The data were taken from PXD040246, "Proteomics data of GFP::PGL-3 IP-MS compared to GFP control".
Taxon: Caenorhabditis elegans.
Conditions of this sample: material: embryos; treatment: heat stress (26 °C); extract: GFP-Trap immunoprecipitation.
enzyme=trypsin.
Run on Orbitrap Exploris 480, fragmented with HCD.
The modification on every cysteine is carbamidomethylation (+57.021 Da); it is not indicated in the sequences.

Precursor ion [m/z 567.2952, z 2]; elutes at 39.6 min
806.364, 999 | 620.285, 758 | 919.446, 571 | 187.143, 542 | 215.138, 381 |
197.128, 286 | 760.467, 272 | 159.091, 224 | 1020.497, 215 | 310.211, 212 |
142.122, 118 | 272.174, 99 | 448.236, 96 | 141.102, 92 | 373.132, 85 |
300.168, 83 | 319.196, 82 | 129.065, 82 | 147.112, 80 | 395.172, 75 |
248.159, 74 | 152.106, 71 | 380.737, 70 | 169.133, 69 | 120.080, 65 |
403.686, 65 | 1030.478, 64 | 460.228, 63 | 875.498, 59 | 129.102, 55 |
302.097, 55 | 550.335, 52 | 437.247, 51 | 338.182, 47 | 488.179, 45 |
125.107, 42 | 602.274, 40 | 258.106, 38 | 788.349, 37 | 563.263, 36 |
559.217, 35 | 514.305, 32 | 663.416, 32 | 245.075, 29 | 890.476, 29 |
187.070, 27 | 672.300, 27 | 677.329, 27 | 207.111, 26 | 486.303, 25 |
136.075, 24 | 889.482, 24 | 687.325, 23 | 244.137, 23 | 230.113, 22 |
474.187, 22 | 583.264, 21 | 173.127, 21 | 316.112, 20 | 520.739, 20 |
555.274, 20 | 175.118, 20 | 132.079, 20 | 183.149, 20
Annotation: 129.102 y1-18, 147.112 y1, 159.091 W immonium, 187.143 a2, 197.128 b2-18, 215.138 b2, 245.075 internal DE, 248.159 y2, 272.174 internal LW-28, 300.168 internal LW, 302.097 internal GDE, 310.211 b3-18, 316.112 internal DEA, 319.196 y3, 373.132 internal GDEA, 395.172 y7-17^2, 403.686 y7^2, 448.236 y4, 460.228 y8^2, 486.303 a4, 488.179 internal WGDE, 514.305 b4, 563.263 y5, 602.274 y6-18, 620.285 y6, 788.349 y7-18, 806.364 y7, 919.446 y8, 1020.497 y9
Potential peptides:
1. LTLWGDEATK: 99%
Modifications: none | Calculated mass: 1132.5764 Da | Precursor error: -0.5 ppm | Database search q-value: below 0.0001 | Source protein: Probable replication factor A 73 kDa subunit (rpa-1, Q19537) | Taxon: Caenorhabditis elegans | Measured neutral mass: 1132.576 Da | Order taken from the database: none